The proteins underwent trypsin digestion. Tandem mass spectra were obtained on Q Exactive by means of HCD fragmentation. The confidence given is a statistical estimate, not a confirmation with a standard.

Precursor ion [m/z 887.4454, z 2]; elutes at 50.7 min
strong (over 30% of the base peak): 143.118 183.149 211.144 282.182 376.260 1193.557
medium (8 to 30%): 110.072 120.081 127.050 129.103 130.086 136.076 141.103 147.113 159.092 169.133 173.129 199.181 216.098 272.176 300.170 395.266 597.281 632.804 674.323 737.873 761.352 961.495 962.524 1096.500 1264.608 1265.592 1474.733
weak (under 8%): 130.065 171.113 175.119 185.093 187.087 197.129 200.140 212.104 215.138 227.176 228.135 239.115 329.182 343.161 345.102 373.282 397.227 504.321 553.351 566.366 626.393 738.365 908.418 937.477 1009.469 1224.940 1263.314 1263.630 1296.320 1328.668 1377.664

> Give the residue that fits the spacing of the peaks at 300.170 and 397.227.
The spacing comes out at 97.057. That corresponds to proline (P), residue mass 97.053.

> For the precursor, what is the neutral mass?
1772.876 Da, found by subtracting 1.00728 from the m/z and multiplying the difference by 2.

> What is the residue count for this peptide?
It has 16 residues.

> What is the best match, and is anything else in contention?
LWPLAPSTFSGGEQQR
How sure: 90%

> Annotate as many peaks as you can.
120.081 imm F | 159.092 imm W | 175.119 y1 | 272.176 a2 | 282.182 int(PLA) | 300.170 b2 | 397.227 b3 | 597.281 y11^2+ | 632.804 y12^2+ | 674.323 y6 | 737.873 y14^2+ | 761.352 y7 | 908.418 y8 | 1009.469 y9 | 1096.500 y10 | 1193.557 y11 | 1264.608 y12 | 1377.664 y13 | 1474.733 y14

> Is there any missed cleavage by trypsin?
Count: 0.

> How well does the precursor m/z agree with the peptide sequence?
We calculate m/z 887.4496, so the error is -4.7 ppm.